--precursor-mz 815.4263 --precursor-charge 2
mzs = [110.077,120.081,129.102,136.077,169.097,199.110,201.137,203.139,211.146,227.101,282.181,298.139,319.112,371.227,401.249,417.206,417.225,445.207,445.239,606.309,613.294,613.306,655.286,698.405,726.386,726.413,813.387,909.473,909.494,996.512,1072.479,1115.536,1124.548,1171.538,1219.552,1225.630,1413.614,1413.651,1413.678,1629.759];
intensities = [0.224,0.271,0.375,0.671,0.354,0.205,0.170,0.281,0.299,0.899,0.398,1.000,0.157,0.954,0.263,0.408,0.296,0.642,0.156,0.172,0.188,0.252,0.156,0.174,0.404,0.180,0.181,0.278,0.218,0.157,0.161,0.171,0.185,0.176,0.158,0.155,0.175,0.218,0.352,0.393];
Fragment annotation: 211.146 [b2]; 909.494 [b9]; 996.512 [b10]; 1413.678 [b14]
Match: LPLPVM(+15.99)GGQSQSSDVV, 90%
PTMs: oxidation on M6
Formula: C69H116N18O25S
Calculated monoisotopic mass: 1628.8080 Da
Precursor error: +18.4 ppm
Bond coverage: 4 of 15
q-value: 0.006
Protein: Protein OS-9 (OS9, Q13438)
Protein's organism: Homo sapiens
Measured neutral mass: 1628.838 Da
Order not shown by the fragments: L1-P2, L3-Q9, Q11-D14

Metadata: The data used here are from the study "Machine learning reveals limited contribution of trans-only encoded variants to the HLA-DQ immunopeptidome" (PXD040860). Sampled organism(s): Homo sapiens. Experimental condition: run type: fraction series; strain: IHW09090; material: HLA-homozygous B lymphoblastoid cells; medium: RPMI with 15% fetal bovine serum and sodium pyruvate; extract: HLA-DQ-bound peptides (SPVL3 antibody affinity eluate); fraction: RP-HPLC fraction 23. The samples were not digested with a protease. Acquisition was done on TripleTOF 5600.